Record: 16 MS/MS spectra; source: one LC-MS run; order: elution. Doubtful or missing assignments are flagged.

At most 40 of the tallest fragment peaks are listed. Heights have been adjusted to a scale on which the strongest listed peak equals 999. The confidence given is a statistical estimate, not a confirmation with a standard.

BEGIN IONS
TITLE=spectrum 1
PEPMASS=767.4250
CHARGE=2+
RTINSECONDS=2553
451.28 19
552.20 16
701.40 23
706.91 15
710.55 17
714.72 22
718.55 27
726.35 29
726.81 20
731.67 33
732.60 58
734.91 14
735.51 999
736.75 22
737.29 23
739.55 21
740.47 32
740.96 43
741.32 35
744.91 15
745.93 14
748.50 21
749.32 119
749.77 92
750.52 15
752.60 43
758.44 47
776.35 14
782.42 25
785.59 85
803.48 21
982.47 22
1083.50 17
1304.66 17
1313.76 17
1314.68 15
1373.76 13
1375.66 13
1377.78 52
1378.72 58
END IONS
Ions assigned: y4-NH3 (735.51), y4 (752.60), prec-H2O++ (758.44), b4 (782.42), b6 (982.47)
Proposed peptide: (+304.21)-QM(+15.99)SDTVTK(+304.21) 0.90
Cleavages seen: 2 of 7
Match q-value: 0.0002
Protein match: GH18 domain-containing protein (KY5_6635, A0A291QJM9)
Taxon: Streptomyces formicae

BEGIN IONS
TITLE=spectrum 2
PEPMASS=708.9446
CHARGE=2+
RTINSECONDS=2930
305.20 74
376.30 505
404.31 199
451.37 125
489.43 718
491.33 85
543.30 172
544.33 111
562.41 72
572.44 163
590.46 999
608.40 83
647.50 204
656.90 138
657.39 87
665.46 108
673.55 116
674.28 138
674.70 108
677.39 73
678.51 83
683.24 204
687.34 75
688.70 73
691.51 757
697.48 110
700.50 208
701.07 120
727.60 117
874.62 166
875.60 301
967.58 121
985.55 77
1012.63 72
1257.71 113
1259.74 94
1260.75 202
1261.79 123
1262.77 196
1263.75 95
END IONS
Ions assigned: y1 (451.37), b2 (543.30), y5 (874.62)
Proposed peptide: (+304.21)-THPNLVK(+304.21) 0.45 / (+304.21)-VIRQALANAR as its M+1 isotope 0.10
The evidence is split between these peptides.

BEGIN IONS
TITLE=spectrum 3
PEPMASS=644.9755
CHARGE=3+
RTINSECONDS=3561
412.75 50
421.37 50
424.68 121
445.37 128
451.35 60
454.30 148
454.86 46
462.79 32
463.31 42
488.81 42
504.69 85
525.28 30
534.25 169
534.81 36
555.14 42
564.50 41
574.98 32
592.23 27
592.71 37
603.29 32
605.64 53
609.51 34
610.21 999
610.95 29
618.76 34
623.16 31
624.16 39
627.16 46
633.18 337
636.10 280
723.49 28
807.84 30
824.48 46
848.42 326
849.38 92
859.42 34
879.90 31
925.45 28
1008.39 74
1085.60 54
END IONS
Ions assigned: y7++ (424.68), y4-NH3 (445.37), y8++ (504.69), b7-H2O++ (534.25), y9++ (555.14), b4 (723.49), b5 (824.48), y7 (848.42), y7 iso1 (849.38), b13++ (879.90), b6 (925.45), y8 (1008.39), b7 (1085.60)
Proposed peptide: (+304.21)-AVTFTTC(+57.02)PEC(+57.02)EGTR 0.90
Cleavages seen: 5 of 13
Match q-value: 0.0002
Protein match: UvrABC system protein A (KY5_0719c, A0A291Q2M3)
Taxon: Streptomyces formicae

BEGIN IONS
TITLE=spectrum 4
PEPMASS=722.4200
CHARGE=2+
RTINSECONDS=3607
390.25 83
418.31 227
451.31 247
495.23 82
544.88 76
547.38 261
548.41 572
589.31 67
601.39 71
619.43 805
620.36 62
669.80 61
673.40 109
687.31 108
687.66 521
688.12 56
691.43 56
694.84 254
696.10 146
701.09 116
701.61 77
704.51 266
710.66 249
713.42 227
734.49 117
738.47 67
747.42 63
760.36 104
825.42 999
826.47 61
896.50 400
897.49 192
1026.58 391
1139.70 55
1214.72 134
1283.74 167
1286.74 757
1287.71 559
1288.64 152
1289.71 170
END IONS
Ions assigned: a1 (390.25), b1 (418.31), y1 (451.31), b2 (547.38), y2 (548.41), y3-H2O (601.39), y3 (619.43), y3 iso1 (620.36), prec-H2O++ (713.42), y4 (734.49), b4 (825.42), b4 iso1 (826.47), b5 (896.50), y5 (897.49), y6 (1026.58)
Proposed peptide: (+304.21)-IEYDAPK(+304.21) 0.99
Cleavages seen: 6 of 6
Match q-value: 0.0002
Protein match: PRC-barrel domain-containing protein (KY5_6535, A0A291QJC0)
Taxon: Streptomyces formicae

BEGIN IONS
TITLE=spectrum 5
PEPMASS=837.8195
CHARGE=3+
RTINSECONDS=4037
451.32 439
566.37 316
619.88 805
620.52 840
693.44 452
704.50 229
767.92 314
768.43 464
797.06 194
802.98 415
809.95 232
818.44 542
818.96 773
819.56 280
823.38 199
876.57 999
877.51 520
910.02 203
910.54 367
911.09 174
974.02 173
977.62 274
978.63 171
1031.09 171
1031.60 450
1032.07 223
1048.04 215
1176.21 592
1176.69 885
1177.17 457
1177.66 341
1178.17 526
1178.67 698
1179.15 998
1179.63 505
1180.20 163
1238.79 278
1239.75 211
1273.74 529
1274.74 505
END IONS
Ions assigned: y1 (451.32), y2 (566.37), b5++ (619.88), b3 (693.44), b8++ (768.43), b9-NH3++ or b9-H2O++ (809.95), b9++ (818.96), y5 (876.57), y5 iso1 (877.51), y11++ (910.54), b12++ (974.02), y6 (977.62), y6 iso1 (978.63), b13++ (1031.09), y13++ (1048.04), y8 (1176.69), b5 (1238.79), b5 iso1 (1239.75), y9 (1273.74), y9 iso1 (1274.74)
Proposed peptide: (+304.21)-LC(+57.02)DLK(+304.21)PAQTPNVDK(+304.21) 0.99
Cleavages seen: 8 of 13
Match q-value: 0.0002
Protein match: Putative large multi-functional protein (KY5_0679, A0A291Q2I4)
Taxon: Streptomyces formicae

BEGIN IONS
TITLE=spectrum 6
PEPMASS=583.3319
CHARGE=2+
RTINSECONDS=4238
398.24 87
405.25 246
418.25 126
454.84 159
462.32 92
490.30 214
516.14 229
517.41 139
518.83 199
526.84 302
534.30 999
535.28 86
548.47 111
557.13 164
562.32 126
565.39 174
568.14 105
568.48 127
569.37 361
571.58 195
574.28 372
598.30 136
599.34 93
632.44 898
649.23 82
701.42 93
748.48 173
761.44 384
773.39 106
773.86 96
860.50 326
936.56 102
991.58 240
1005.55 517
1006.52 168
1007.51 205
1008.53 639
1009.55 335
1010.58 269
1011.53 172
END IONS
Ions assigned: y3 (405.25), b1 (418.25), b2 (517.41), y4 (534.30), y4 iso1 (535.28), prec-H2O++ (574.28), b3 (632.44), y5 (649.23), y6 (748.48), b4 (761.44), b5 (860.50), b6 (991.58)
Proposed peptide: (+304.21)-LVDEVMR 0.99
Cleavages seen: 6 of 6
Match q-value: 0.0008
Protein match: Phosphoribosylamine--glycine ligase (purD, A0A291QBS9)
Taxon: Streptomyces formicae

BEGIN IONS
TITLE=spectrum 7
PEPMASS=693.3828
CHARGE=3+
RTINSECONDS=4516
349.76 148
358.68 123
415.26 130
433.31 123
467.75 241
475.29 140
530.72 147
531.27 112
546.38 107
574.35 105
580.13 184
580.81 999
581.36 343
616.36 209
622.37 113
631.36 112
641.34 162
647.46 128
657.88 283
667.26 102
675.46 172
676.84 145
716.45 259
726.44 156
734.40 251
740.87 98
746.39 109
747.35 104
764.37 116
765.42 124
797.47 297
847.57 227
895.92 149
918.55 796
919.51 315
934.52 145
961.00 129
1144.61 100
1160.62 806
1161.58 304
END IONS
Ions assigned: b1 (433.31), y7++ (467.75), b2 (546.38), y9++ (580.81), y10++ (616.36), b9++ (641.34), b3 (647.46), b10++ (676.84), y12++ or b4-H2O (716.45), y5 (726.44), b4 (734.40), b11++ (740.87), y6 (797.47), b5 (847.57), b6 (918.55), b6 iso1 (919.51), y7 (934.52), b8 (1144.61), y9 (1160.62), y9 iso1 (1161.58)
Proposed peptide: (+304.21)-QLTSLAPEHAQLYFR 0.99
Cleavages seen: 10 of 14
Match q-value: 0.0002
Protein match: long-chain-fatty-acyl-CoA reductase (KY5_8106c, A0A291QNK7)
Taxon: Streptomyces formicae

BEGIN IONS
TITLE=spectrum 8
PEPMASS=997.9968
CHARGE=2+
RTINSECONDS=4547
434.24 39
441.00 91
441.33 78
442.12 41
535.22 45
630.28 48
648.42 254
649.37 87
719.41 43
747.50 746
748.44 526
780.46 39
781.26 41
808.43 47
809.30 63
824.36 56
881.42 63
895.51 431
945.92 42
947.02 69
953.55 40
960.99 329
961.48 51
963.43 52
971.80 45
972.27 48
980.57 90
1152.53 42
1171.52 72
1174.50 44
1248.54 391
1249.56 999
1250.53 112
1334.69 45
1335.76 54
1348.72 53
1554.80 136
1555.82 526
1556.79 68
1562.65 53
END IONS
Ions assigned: b1 (434.24), y4 (441.33), b2 (535.22), b3-H2O (630.28), b3 (648.42), b3 iso1 (649.37), a4 (719.41), b4 (747.50), y7 (824.36), b8 (1171.52), y11 (1248.54), b9 (1334.69), b11 (1554.80)
Proposed peptide: (+304.21)-ETLVPPTEYGYPHMG 0.99
Cleavages seen: 7 of 14
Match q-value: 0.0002
Protein match: L-glutamate gamma-semialdehyde dehydrogenase (KY5_5680, A0A291QGL3)
Taxon: Streptomyces formicae

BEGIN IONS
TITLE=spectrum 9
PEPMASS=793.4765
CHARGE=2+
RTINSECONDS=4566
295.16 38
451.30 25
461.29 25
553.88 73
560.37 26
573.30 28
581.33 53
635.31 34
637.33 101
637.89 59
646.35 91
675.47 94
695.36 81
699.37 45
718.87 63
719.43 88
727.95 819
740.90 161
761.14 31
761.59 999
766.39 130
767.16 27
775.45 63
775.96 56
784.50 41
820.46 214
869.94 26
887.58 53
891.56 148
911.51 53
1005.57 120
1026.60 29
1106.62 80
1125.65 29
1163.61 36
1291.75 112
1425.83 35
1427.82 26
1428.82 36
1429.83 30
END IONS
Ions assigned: y1 (451.30), b2 (461.29), b3 (560.37), y2-NH3 (581.33), b4 (675.47), y3 (699.37), prec-H2O++ (784.50), b6 (887.58), y5 (911.51), y6 (1026.60), y7 (1125.65)
Proposed peptide: (+304.21)-GVVDLVTM(+15.99)K(+304.21) 0.90
Cleavages seen: 5 of 8
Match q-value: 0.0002
Protein match: Elongation factor G (fusA, A0A291QDD4)
Taxon: Streptomyces formicae

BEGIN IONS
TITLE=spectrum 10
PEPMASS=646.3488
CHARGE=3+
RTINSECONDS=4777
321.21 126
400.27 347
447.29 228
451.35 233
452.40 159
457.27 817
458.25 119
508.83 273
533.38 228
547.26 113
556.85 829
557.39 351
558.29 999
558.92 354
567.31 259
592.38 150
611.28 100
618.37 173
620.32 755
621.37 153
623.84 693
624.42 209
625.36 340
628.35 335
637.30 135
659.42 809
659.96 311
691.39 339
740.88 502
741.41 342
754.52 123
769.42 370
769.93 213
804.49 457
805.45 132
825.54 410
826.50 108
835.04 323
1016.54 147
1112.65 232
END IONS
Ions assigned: y3 (400.27), y4 (457.27), y4 iso1 (458.25), b7-H2O++ (508.83), b2 (533.38), b8-H2O++ (558.29), b8++ (567.31), y5 (620.32), y5 iso1 (621.37), b9++ (623.84), b10++ (659.42), y6 (691.39), b11++ (740.88), b12++ (769.42), y7 (804.49), y7 iso1 (805.45), b7-H2O (1016.54)
Proposed peptide: (+304.21)-DIDLDASVIAYGPQR 0.99
Cleavages seen: 6 of 14
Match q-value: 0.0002

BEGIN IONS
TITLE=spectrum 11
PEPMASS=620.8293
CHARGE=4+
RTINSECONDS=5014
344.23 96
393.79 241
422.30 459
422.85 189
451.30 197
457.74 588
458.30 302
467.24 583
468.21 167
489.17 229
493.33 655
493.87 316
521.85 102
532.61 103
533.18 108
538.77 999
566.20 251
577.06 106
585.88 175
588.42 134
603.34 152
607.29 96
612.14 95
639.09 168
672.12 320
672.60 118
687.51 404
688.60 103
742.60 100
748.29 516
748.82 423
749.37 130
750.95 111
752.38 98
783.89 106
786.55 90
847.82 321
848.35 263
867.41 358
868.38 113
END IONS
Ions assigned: y3 (467.24), y3 iso1 (468.21), y4 (566.20), b3 (588.42), b11++ (607.29), b4 (687.51), b4 iso1 (688.60), y14++ (748.29), b14++ (750.95), y6 (752.38), y15++ (783.89), b5 (786.55), y17++ (847.82), y7 (867.41), y7 iso1 (868.38)
Proposed peptide: (+304.21)-GILVVGAAGNGAESLDDAVYER 0.90
Cleavages seen: 11 of 21
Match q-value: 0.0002
Protein match: Putative serine protease (KY5_1493, A0A291Q463)
Taxon: Streptomyces formicae

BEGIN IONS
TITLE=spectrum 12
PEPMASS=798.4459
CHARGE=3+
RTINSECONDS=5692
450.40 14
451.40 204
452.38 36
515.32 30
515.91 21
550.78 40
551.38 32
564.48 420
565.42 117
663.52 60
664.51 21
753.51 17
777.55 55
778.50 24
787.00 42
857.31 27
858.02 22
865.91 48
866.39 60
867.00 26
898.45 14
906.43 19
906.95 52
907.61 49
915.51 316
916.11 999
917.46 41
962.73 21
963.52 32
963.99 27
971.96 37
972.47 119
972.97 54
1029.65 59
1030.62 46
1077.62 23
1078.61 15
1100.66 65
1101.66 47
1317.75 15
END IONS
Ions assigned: y1 (451.40), y1 iso1 (452.38), y2 (564.48), y2 iso1 (565.42), y3 (663.52), y3 iso1 (664.51), b4 (753.51), y4 (777.55), y4 iso1 (778.50), b13++ (865.91), b14++ (915.51), y6 (962.73), b15++ (972.47), b6 (1029.65), b6 iso1 (1030.62), y7 (1077.62), y7 iso1 (1078.61), b7 (1100.66), b7 iso1 (1101.66)
Proposed peptide: (+304.21)-SFLTYIASEDGQNVLK(+304.21) 0.99
Cleavages seen: 9 of 15
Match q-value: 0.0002
Protein match: Phosphate-binding protein (KY5_3809, A0A291QBG6)
Taxon: Streptomyces formicae

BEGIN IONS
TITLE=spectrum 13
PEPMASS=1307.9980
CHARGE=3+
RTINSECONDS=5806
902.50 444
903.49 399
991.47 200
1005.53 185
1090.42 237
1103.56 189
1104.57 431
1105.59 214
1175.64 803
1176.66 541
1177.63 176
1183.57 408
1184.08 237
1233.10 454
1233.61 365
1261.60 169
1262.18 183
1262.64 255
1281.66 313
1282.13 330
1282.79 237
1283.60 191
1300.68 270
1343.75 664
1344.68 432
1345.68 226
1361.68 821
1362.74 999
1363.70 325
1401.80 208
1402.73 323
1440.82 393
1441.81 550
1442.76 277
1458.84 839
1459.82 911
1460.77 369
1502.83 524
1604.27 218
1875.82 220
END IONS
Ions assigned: y8 (902.50), b7 (991.47), b19++ (1090.42), b8 (1104.57), b8 iso1 (1105.59), b9 (1175.64), b9 iso1 (1176.66), b21++ (1183.57), b22++ (1233.10), b23++ (1261.60), b10 (1262.64), y12 (1300.68), b11-H2O (1343.75), b11-H2O iso1 (1344.68), b11 (1361.68), y13 or b26-H2O++ (1401.80), y14 (1458.84), y14 iso1 (1459.82)
Proposed peptide: (+304.21)-VDGSAEQLASVGNDFDVAVDAVGTPTTVNAC(+57.02)VALVR 0.90
Cleavages seen: 11 of 35
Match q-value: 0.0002
Protein match: Putative Zinc-containing dehydrogenase (KY5_6962, A0A291QJI8)
Taxon: Streptomyces formicae

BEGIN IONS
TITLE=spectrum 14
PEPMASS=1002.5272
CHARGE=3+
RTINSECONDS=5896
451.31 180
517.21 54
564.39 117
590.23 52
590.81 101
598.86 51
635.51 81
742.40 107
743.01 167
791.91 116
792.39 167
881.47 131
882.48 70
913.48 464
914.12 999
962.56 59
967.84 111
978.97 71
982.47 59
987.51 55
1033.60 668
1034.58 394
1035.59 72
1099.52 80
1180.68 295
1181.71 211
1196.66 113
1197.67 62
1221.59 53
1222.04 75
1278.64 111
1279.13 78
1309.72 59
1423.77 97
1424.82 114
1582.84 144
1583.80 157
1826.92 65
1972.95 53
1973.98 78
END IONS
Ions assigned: y1 (451.31), y7++ (517.21), y2 (564.39), y8++ (590.81), b8++ (598.86), y3 (635.51), b11++ (742.40), b12++ (792.39), b5 (881.47), b5 iso1 (882.48), b14++ (913.48), b6 (982.47), y7 (1033.60), y7 iso1 (1034.58), y8 (1180.68), y8 iso1 (1181.71), b8 (1196.66), b8 iso1 (1197.67), b20++ (1222.04), y9 (1309.72), y10 (1423.77), b12 (1582.84), b12 iso1 (1583.80), b15 (1972.95), b15 iso1 (1973.98)
Proposed peptide: (+304.21)-YENAVTTLTDAVNEFPDDAALK(+304.21) 0.90
Cleavages seen: 11 of 21
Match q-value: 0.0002
Protein match: TPR repeat protein (KY5_0532, A0A291Q1E2)
Taxon: Streptomyces formicae

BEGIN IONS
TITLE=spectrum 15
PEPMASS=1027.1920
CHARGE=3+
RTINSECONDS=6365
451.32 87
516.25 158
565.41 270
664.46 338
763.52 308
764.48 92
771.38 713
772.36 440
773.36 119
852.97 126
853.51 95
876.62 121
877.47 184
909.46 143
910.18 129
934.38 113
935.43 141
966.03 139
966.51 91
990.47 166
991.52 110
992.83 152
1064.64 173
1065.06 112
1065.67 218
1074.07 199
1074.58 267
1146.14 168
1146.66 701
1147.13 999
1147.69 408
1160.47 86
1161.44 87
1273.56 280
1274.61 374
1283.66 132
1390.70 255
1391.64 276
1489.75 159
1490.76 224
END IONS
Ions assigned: y4 (516.25), y7 (771.38), y7 iso1 (772.36), b15++ (909.46), y8 (934.38), b16++ (966.03), b18-H2O++ (1064.64), b18++ (1074.07), b19-H2O++ (1146.14), b12 (1489.75)
Proposed peptide: (+304.21)-ADLETLAELGATDVLLDTYPGTPDER 0.60

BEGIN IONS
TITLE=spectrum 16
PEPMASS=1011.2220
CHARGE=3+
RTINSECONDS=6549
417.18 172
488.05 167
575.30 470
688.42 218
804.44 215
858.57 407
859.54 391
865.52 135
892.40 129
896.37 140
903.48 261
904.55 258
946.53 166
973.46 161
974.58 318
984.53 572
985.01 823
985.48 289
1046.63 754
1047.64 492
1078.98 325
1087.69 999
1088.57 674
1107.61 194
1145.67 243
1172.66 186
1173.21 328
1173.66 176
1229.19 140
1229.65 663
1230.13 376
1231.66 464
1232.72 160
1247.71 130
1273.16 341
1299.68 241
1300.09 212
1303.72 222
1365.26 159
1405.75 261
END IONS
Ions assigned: y3 (417.18), y5 (575.30), y6 (688.42), b5 (804.44), y8 (858.57), b6 (903.48), a7 (946.53), y20++ (973.46), b7 (974.58), b18-H2O++ (984.53), y10 (1046.63), y10 iso1 (1047.64), b8 or b20++ (1087.69), y11 (1145.67), b22++ (1172.66), b23++ or y12-NH3 (1229.65), b10 (1231.66), b10 iso1 (1232.72), b24++ (1273.16), b25-H2O++ or b25-NH3++ (1299.68), y13 (1303.72)
Proposed peptide: (+304.21)-VGDEVVAIGSPEGLTGTVTSGIISALER 0.90
Cleavages seen: 13 of 27
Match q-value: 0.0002
Protein match: Putative protease (KY5_3795, A0A291QBH1)
Taxon: Streptomyces formicae

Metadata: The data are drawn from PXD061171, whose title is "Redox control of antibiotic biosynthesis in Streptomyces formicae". The biological source of the sample is Streptomyces formicae. Sample conditions: material: whole-cell biomass; medium: SFM agar; time: 5 days growth. Protease for the digest: trypsin. For these measurements the instrument was Orbitrap Eclipse and fragmentation was done by CID. Low-resolution MS/MS; allow 0.5 m/z on fragment masses.